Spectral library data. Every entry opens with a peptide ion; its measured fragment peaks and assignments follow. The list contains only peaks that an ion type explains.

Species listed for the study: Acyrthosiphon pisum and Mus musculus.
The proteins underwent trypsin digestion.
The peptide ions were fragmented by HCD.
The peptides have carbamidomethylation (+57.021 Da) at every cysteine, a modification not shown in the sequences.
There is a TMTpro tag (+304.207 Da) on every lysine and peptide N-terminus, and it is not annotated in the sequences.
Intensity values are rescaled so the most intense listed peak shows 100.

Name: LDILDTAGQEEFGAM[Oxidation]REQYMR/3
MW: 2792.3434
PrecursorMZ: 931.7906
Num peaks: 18
120.081 17 immonium F
136.076 11 immonium Y
175.119 54 y1
305.215 12 intact tag
390.304 8 a1
418.299 19 b1
469.222 9 y3
533.326 49 b2
597.282 20 y4
646.410 35 b3
726.324 13 y5
759.494 20 b4
874.521 43 b5
910.457 100 p-CH4SO+++
926.120 9 p-NH3+++
928.424 94 y16-CH4SO++
960.422 19 y16++
1046.607 10 b7
Assignment confidence: 0.99

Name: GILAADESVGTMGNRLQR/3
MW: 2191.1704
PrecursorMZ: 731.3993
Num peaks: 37
112.087 10 immonium R-NH3
175.119 69 y1
245.077 10 internal-DE
258.108 10 internal-AAD
303.178 10 y2
362.236 18 b1
416.262 15 y3
447.325 9 a2
475.320 37 b2
588.404 57 b3
609.822 31 y11++
659.441 48 b4
665.339 11 y12-H2O++
665.838 12 y12-H2O++ isotope
669.379 7 y5-NH3
674.343 100 y12++
725.393 11 p-H2O+++
726.400 31 y6-NH3
802.893 10 y15++
845.505 51 b6
857.441 20 y7-NH3
859.437 17 y16++
958.489 17 y8-NH3
974.551 15 b7
1015.510 70 y9-NH3
1032.534 28 y9
1043.569 18 b8-H2O
1061.580 17 b8
1114.579 15 y10-NH3
1201.611 18 y11-NH3
1218.638 11 y11
1330.656 15 y12-NH3
1347.680 16 y12
1445.681 14 y13-NH3
1516.719 14 y14-NH3
1587.755 17 y15-NH3
1700.840 8 y16-NH3
Assignment confidence: 0.99

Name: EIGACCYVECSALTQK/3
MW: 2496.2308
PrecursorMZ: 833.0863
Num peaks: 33
136.076 92 immonium Y
229.118 7 internal-VE
235.144 8 internal-YV-CO
263.139 6 internal-YV
301.096 9 internal-CSA-H2O
305.214 12 intact tag
319.107 6 internal-CSA
389.149 5 internal-VEC
434.257 25 b1
451.320 82 y1
547.341 20 b2
561.369 7 y2-H2O
562.351 19 y2-NH3
579.378 53 y2
604.362 32 b3
647.405 5 a4
675.399 59 b4
680.426 100 y3
775.499 6 y4-H2O
793.510 41 y4
807.436 7 a5
835.429 44 b5
864.547 16 y5
951.579 12 y6
967.467 10 a6
995.461 67 b6
1111.611 9 y7
1130.529 14 a7
1158.525 58 b7
1229.598 5 a8
1240.655 8 y8
1257.593 28 b8
1386.635 19 b9
Assignment confidence: 0.99